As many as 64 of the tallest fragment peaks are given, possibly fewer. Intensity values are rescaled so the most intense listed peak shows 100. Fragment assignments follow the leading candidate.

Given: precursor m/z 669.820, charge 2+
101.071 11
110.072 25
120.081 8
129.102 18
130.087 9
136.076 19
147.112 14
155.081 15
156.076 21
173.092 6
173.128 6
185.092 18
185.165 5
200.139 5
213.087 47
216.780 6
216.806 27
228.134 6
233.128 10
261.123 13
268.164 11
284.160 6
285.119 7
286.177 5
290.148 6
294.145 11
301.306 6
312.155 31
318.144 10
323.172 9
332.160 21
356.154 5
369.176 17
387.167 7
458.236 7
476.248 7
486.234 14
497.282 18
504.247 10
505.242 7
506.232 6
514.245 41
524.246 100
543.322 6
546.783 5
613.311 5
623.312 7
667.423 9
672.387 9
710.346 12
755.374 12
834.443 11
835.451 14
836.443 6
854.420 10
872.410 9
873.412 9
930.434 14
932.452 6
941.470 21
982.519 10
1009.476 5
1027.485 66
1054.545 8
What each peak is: 156.076 = y1+, 285.119 = y2+, 356.154 = y3+, 524.246 = y5+, 623.312 = y6+, 710.346 = y7+, 873.412 = y8+, 930.434 = y9+, 1027.485 = y10+, 514.245 = y10++, 213.087 = b2+, 312.155 = b3+, 506.232 = y5-H2O+, 1009.476 = y10-H2O+, 505.242 = y10-H2O++, 294.145 = b3-H2O+, 185.092 = a2+, 284.160 = a3+, 155.081 = int(PG), 268.164 = int(VPA), 318.144 = int(PGY), 369.176 = int(PAAE), 504.247 = int(PGYSV), 110.072 = imm H, 136.076 = imm Y
Potential peptides:
- DPVPGYSVPAAEH (99%)
Matched intensity: 58%
From protein: Nicotinamide phosphoribosyltransferase (Nampt, Q99KQ4)
Residues: 235-247
Observed mass: 1337.625 Da
Cleavage: one end was not made by the enzyme
Order not shown by the fragments: D1-P2, P9-A10

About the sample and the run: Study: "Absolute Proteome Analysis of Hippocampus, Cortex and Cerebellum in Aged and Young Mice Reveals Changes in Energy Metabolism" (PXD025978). The material is from Mus musculus. The sample: strain: C57BL/10J; extract: SDS lysate, MED FASP LysC and trypsin digest. The digest was prepared with trypsin. The spectra come from Q Exactive HF, and fragmentation was by HCD.